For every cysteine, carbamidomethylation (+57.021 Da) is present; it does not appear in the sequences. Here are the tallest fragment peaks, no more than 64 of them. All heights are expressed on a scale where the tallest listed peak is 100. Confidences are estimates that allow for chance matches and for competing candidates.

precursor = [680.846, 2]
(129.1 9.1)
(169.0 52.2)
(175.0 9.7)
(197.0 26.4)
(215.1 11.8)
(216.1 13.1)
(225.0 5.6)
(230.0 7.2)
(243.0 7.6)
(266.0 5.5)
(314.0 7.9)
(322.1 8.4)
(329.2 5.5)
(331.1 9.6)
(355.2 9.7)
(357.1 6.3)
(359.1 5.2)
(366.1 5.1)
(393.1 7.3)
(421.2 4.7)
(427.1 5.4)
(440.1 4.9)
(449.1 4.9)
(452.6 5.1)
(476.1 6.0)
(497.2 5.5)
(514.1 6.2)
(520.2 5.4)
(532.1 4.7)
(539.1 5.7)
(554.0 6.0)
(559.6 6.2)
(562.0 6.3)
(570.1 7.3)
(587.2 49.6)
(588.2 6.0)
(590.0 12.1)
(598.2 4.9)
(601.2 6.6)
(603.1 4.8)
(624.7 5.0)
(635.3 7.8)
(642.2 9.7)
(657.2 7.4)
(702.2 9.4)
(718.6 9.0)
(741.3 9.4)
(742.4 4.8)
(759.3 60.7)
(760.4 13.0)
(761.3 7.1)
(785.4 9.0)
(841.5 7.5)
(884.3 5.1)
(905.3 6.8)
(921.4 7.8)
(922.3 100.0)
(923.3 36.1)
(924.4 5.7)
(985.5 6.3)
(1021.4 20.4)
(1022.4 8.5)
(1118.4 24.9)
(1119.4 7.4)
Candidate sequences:
1. ELPVYGDGQNIR: 99%
PTMs: none | Monoisotopic mass: 1359.6783 Da | Share of listed intensity explained: 54% | Cleavages seen: 7 of 11 | Taxon: Trichodesmium erythraeum | Neutral mass: 1359.677 Da
Peak assignments: y_1 (175.0) | a_2 (215.1) | b_2-H2O (225.0) | b_2 (243.0) | b_3-H2O (322.1) | b_4-H2O (421.2) | y_5 (587.2) | y_5 M+1 (588.2) | b_6-NH3 (642.2) | y_6 (702.2) | y_7-H2O (741.3) | y_7-H2O M+1 (742.4) | y_7 (759.3) | y_7 M+1 (760.4) | y_8-NH3 (905.3) | y_8 (922.3) | y_8 M+1 (923.3) | y_9 (1021.4) | y_9 M+1 (1022.4) | y_10 (1118.4) | y_10 M+1 (1119.4)

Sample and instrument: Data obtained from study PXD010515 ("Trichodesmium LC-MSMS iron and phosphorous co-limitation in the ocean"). The sample is from Trichodesmium erythraeum IMS101. Experimental condition: strain: IMS101. The peptides result from digestion with trypsin. The mass spectrometer used for acquisition was Orbitrap Fusion. MS2 resolution: low (0.5 m/z tolerance).